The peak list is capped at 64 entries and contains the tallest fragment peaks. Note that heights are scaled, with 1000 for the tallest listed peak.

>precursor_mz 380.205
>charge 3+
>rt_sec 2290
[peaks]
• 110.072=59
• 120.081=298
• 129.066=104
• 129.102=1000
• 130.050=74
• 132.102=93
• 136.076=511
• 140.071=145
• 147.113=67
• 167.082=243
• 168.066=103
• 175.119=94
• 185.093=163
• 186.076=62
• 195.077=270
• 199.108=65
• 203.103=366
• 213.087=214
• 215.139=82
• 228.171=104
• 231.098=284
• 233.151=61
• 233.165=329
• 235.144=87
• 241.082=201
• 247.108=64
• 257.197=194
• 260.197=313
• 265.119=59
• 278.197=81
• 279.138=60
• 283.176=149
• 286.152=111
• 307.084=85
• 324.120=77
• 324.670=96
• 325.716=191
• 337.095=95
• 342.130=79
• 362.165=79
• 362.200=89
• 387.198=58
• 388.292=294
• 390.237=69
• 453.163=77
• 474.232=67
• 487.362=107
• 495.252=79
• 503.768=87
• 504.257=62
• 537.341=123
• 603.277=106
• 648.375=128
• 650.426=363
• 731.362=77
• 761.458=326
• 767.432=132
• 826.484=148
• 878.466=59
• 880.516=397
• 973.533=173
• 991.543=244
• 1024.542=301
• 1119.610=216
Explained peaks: 132.102: y1, 136.076: imm(Y), 231.098: a2, 241.082: b2-H2O, 260.197: y2, 325.716: y5++, 342.130: b3-H2O, 388.292: y3, 390.237: y6++, 487.362: y4, 495.252: b8-H2O++, 504.257: b8++, 650.426: y5, 761.458: y6-H2O, 880.516: y7, 991.543: y8-H2O
Putative peptide: EETEYVKKI (confidence 0.99)
Elemental formula: C51H83N11O18
Calculated mass: 1137.5918 Da
Protein's organism: Homo sapiens
Measured neutral mass: 1137.593 Da

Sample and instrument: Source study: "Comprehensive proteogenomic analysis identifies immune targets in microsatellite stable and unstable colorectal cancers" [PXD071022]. The sample originates from Homo sapiens. The sample: material: primary tumor tissue (colon); clinical group: colorectal adenocarcinoma; extract: HLA class I peptides (W6/32 immunoprecipitation). No protease was added before measurement. Acquisition instrument: Orbitrap Ascend.